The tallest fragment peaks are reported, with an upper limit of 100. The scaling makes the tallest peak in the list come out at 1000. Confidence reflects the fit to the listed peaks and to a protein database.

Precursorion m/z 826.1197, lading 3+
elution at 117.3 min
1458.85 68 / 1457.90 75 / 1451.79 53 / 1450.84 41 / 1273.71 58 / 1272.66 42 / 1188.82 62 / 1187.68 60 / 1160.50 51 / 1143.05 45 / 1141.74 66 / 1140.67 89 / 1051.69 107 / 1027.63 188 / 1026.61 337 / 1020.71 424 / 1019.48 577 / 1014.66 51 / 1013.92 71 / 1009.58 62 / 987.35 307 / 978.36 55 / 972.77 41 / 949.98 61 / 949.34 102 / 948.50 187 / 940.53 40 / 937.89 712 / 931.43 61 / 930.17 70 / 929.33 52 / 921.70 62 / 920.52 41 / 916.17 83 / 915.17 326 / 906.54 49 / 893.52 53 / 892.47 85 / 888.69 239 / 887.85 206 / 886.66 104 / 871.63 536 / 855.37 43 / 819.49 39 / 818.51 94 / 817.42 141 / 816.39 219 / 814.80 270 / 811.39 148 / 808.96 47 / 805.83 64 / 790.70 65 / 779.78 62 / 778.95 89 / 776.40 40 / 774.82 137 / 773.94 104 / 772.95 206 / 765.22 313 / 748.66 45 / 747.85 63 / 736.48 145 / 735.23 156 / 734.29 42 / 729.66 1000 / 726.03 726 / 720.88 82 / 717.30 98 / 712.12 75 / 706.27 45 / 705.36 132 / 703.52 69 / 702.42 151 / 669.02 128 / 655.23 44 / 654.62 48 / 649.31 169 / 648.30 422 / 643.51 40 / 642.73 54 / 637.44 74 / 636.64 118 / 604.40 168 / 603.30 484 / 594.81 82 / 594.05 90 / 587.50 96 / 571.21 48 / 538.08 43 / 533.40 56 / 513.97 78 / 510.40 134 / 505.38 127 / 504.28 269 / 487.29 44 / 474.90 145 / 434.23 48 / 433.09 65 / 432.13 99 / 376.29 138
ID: (tmt)-FGVN(deam)YHAPGYNPLNVVQK(tmt) (confidence 98%)
Elemental formula: C110[13C]8H176N26[15N]2O30
Calculated mass: 2475.3316 Da
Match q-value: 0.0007
Protein: Dolichyl-diphosphooligosaccharide--protein glycosyltransferase 48 kDa subunit (PAPYR_4005, A0ABQ8UM99)
Taxon: Paratrimastix pyriformis
Neutral mass: 2475.337 Da
Stretches of unproven order: F1-V3, P8-G9
Peak labels: 376.29 y1, 474.90 b6++, 487.29 y2-NH3, 504.28 y2, 510.40 b7++, 533.40 b3, 587.50 b9++, 603.30 y3, 604.40 y3 isotope, 648.30 b4, 649.31 b4 isotope, 669.02 b10++, 702.42 y4, 703.52 y4 isotope, 717.30 b11-NH3++ or b11-H2O++, 726.03 b11++, 729.66 y11++, 765.22 y12++, 774.82 b12++, 811.39 b5, 816.39 y5, 817.42 y5 isotope, 887.85 b14++, 915.17 y14++, 931.43 b6-NH3, 937.89 b15++, 948.50 b6, 949.34 b6 isotope, 987.35 b16++, 1009.58 y7-NH3, 1019.48 b7, 1026.61 y7, 1027.63 y7 isotope, 1140.67 y8, 1141.74 y8 isotope, 1457.90 y11, 1458.85 y11 isotope

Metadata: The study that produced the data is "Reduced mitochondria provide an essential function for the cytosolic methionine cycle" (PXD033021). In terms of species, the sample is from Paratrimastix pyriformis. Conditions of this sample: material: cells; tmt channels: differential centrifugation subcellular fractions (LOPIT). Cleaved with trypsin. For these measurements the instrument was Orbitrap Fusion and fragmentation was done by CID. Fragments were measured at unit resolution, so match them within 0.5 m/z.